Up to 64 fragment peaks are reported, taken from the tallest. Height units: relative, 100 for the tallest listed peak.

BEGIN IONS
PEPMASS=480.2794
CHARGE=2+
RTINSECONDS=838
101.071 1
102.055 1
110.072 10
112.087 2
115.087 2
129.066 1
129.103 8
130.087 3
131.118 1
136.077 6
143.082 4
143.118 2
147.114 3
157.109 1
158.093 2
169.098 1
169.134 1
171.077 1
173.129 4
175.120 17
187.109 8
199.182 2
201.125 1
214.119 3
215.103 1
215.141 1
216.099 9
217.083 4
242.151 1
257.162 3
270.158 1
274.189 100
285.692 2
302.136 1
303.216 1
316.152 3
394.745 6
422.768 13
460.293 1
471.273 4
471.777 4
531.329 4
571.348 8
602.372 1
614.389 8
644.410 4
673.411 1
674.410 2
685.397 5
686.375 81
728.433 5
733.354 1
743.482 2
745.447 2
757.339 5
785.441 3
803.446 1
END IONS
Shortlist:
1) TLDKLDVR, leaning
Ions assigned: 112.087 = imm R-NH3; 157.109 = y1-H2O; 158.093 = y1-NH3; 175.120 = y1; 187.109 = int DV-CO; 215.103 = int DV; 215.141 = b2; 257.162 = y2-NH3; 274.189 = y2; 471.273 = precursor-H2O(2+); 471.777 = precursor-H2O(2+) 13C; 571.348 = b5; 686.375 = b6; 785.441 = b7

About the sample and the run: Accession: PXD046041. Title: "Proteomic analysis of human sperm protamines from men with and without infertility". In terms of species, the sample is from Homo sapiens. The sample: material: sperm; extract: acid-extracted protamines, gel bands of protamine 1 and 2. Digestion enzyme: trypsin. The instrument in this experiment was Orbitrap Fusion Lumos.